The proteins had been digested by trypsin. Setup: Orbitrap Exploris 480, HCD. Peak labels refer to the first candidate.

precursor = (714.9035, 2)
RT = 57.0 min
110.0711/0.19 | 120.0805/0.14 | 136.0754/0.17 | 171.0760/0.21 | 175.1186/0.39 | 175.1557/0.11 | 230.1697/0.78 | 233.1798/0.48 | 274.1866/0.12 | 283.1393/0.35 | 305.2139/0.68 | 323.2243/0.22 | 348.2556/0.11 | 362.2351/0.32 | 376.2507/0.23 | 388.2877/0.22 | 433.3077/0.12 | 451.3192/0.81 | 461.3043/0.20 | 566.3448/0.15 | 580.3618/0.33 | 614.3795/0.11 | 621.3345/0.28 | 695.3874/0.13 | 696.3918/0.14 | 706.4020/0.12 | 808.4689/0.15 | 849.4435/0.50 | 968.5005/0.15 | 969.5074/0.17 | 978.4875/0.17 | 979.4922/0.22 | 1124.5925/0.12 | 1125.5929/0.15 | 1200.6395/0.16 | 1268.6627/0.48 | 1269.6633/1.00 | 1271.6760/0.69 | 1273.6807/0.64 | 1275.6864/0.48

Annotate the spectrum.
y_1 +K(tmtpro) at 451.3192, y_2 +E at 580.3618, y_3 +N(deam) at 695.3874, y_4 +L at 808.4689, y_5 +C(cam) at 968.5005, b_1 +(tmtpro)-G at 362.2351, b_2 +V at 461.3043, b_3 +C(cam) at 621.3345, b_5 +LN(deam) at 849.4435, b_6 +E at 978.4875, a_2 at 433.3077, cleaved tag at 305.2139, y_5 isotope at 969.5074

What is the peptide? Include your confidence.
1. (tmtpro)-GVC(cam)LN(deam)EK(tmtpro) - almost certain, 99%

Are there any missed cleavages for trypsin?
The peptide contains none.

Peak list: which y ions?
y1, y2, y3, y4 and y5.

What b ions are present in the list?
b1, b2, b3, b5 and b6.